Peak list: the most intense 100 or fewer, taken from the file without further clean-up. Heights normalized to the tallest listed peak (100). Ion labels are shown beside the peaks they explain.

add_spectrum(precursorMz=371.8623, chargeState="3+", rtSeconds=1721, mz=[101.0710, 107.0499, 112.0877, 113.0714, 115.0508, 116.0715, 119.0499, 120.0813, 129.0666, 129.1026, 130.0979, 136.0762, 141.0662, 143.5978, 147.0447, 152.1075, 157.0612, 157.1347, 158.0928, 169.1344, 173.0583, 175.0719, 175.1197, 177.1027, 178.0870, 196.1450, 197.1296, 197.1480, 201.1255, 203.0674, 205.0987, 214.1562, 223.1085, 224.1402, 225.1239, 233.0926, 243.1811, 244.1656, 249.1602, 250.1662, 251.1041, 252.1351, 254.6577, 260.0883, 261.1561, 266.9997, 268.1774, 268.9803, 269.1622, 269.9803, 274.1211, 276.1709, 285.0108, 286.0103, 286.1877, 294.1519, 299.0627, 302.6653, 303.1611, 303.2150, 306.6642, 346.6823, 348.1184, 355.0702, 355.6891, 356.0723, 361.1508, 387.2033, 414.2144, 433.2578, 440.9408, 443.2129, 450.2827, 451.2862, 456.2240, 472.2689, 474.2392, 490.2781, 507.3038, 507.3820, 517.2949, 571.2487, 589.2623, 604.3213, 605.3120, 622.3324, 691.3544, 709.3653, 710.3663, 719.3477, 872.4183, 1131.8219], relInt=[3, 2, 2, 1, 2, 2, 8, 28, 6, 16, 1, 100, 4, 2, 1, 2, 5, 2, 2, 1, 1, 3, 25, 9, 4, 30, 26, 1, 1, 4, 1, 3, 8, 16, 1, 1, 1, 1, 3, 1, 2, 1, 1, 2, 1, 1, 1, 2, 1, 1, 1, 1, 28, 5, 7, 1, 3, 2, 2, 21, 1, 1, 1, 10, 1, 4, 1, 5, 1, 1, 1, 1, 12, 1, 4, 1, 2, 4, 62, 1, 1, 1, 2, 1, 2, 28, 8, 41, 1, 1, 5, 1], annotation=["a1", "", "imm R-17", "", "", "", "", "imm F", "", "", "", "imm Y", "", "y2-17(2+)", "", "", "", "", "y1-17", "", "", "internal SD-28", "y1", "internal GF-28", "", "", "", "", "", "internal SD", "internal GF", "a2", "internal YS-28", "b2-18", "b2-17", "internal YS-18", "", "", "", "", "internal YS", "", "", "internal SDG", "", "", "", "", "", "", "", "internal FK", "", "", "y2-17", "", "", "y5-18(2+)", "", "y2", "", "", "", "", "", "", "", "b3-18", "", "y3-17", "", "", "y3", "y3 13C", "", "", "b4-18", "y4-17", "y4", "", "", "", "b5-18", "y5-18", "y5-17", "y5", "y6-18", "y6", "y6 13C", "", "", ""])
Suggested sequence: QLYSDGFKR
Certainty: 99%
Alternatives: none in contention
Mods: none | Molecular formula: C50H76N14O15 | Calculated monoisotopic mass: 1112.5615 Da | Error: +3.2 ppm | Observed mass: 1112.565 Da | Residues the ladder does not order: Q1-Y3

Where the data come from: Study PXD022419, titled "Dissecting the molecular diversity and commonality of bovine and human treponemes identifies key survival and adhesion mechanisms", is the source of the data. Experimental condition: material: cell pellet. The peptides result from digestion with trypsin. The instrument in this experiment was Q Exactive.